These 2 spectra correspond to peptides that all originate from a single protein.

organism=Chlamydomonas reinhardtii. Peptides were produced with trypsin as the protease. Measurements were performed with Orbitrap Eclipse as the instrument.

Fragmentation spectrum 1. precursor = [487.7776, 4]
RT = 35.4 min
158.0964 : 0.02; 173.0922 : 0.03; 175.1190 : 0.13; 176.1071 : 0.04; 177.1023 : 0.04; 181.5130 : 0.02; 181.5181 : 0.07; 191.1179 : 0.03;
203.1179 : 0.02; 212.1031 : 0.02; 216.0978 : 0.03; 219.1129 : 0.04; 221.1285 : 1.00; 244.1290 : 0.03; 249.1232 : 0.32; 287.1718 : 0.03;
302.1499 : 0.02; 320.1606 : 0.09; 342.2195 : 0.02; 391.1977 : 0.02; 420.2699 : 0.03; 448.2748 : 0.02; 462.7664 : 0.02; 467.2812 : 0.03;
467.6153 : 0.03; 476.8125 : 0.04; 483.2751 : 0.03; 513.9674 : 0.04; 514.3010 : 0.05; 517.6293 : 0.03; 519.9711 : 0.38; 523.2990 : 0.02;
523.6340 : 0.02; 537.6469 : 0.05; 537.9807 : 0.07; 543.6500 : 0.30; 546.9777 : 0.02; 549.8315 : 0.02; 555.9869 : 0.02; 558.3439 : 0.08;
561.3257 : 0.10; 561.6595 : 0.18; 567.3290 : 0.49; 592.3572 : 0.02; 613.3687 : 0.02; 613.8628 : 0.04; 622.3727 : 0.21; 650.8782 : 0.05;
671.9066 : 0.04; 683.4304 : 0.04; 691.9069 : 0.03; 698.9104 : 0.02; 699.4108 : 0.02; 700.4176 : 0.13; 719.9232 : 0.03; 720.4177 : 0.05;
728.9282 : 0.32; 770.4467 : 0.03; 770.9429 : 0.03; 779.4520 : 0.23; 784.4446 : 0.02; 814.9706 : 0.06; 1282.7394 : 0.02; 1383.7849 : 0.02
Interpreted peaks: 175.1190 y1 +R | 683.4304 y6 | 342.2195 y6^2+ | 420.2699 y7^2+ +R | 476.8125 y8^2+ +L | 558.3439 y9^2+ +Y | 622.3727 y10^2+ +Q | 671.9066 y11^2+ +V | 448.2748 y11^3+ | 700.4176 y12^2+ +G | 467.2812 y12^3+ | 728.9282 y13^2+ +G | 779.4520 y14^2+ +T | 519.9711 y14^3+ | 814.9706 y15^2+ +A | 543.6500 y15^3+ | 567.3290 y16^3+ +A | 249.1232 b2 +TF | 320.1606 b3 +A | 391.1977 b4 +A | 549.8315 y9-17^2+ | 613.8628 y10-17^2+ | 691.9069 y12-17^2+ | 720.4177 y13-17^2+ | 770.4467 y14-18^2+ | 770.9429 y14-17^2+ | 302.1499 b3-18 | 221.1285 a2 | 483.2751 prec-18^4+ | 173.0922 internal AT | 191.1179 internal FA-28 | 216.0978 internal TGG | 219.1129 internal FA | 244.1290 internal AAT | 467.6153 y12^3+ iso1
Match: TFAATGGVQYLRPAALRR, probability 0.99

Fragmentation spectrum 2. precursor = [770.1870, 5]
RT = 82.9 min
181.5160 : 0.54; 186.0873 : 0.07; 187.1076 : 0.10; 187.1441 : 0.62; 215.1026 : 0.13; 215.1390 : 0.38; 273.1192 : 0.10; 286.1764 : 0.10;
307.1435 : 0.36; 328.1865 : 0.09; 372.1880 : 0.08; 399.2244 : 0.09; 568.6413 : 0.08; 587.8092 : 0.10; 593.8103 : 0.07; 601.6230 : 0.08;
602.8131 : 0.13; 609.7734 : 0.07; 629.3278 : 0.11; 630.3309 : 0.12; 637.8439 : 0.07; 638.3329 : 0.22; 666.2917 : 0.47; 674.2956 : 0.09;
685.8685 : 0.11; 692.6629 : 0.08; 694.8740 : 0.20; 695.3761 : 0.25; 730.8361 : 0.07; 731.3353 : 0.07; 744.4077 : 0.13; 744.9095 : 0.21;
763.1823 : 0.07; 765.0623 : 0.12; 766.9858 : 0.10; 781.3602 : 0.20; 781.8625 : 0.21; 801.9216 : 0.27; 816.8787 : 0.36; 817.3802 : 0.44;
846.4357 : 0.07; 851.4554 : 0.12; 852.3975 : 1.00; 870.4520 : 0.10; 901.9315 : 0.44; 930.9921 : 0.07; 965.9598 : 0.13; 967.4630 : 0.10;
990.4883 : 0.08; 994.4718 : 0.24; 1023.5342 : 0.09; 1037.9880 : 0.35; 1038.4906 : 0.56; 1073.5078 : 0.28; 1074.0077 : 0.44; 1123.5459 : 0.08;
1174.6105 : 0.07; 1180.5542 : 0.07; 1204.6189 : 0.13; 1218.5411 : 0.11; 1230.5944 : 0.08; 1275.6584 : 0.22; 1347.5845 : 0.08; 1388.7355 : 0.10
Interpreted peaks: 307.1435 y2 +C(cam)K | 666.2917 y5 +PFD | 1218.5411 y10 | 609.7734 y10^2+ | 1347.5845 y11 +E | 674.2956 y11^2+ | 730.8361 y12^2+ +L | 781.3602 y13^2+ +T | 816.8787 y14^2+ +A | 852.3975 y15^2+ +A | 901.9315 y16^2+ +V | 601.6230 y16^3+ | 965.9598 y17^2+ +Q | 994.4718 y18^2+ +G | 1037.9880 y19^2+ +S | 1073.5078 y20^2+ +A | 1180.5542 y22^2+ +DV | 215.1390 b2 +TL | 286.1764 b3 +A | 990.4883 b9 | 1204.6189 b11 +TL | 602.8131 b11^2+ | 1275.6584 b12 +A | 638.3329 b12^2+ | 1388.7355 b13 +L | 694.8740 b13^2+ | 744.4077 b14^2+ +V | 801.9216 b15^2+ +D | 851.4554 b16^2+ +V | 593.8103 b11-18^2+ | 629.3278 b12-18^2+ | 685.8685 b13-18^2+ | 187.1441 a2 | 186.0873 internal GQ | 187.1076 internal VD-28 | 215.1026 internal VD | 273.1192 internal SGQ | 328.1865 internal LVD | 372.1880 internal SGQV | 399.2244 internal ALVD | 695.3761 b13^2+ iso1 | 731.3353 y12^2+ iso1 | 744.9095 b14^2+ iso1 | 781.8625 y13^2+ iso1 | 817.3802 y14^2+ iso1 | 1038.4906 y19^2+ iso1 | 1074.0077 y20^2+ iso1
Match: TLATSSWDKTLALVDVASGQVAATLEGHMNLPFDC(cam)K, probability 0.99

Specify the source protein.
Nephrocystin 3-like N-terminal domain-containing protein (CHLRE_01g039500v5, A0A2K3E799).

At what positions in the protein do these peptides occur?
TFAATGGVQYLRPAALRR (532-549), TLATSSWDKTLALVDVASGQVAATLEGHMNLPFDCK (1098-1133).

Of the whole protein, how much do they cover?
Out of 1481 residues, 54; that is 4%.